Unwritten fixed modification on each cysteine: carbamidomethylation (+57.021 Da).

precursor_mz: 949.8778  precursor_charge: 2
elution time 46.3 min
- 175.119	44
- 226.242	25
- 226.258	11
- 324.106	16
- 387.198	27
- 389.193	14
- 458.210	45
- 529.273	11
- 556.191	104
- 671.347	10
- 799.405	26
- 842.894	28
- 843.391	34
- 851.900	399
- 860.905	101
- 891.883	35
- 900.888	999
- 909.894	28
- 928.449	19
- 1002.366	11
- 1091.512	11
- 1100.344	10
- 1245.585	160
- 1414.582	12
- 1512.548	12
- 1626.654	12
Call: RS(+79.97)YS(+79.97)PGYEGAAAAAPDR, confident
Chemical formula: C74H113N23O32P2; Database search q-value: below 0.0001
Labelled peaks: y1 175.119 | y3 387.198 | y5 529.273 | y7 671.347 | y9 799.405 | y10 928.449 | y11 1091.512 | y13 1245.585 | b2 324.106 | b8 1100.344 | b14 1512.548 | b3-H3PO4 389.193 | b4-H3PO4 556.191 | b8-H3PO4 1002.366 | b14-H3PO4 1414.582 | b16-H3PO4 1626.654 | parent-H3PO4 2+ 900.888

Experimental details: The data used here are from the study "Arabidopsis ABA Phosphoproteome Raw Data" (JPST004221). Species of origin: Arabidopsis thaliana. Experimental condition: strain: Col-0; genotype: wild type; material: root; treatment: abscisic acid (ABA); dose: 50 µM; time: 0 min; extract: phosphopeptide enrichment (HAMMOC). Proteolysis was carried out with trypsin. The spectra come from Q Exactive, and fragmentation was by HCD.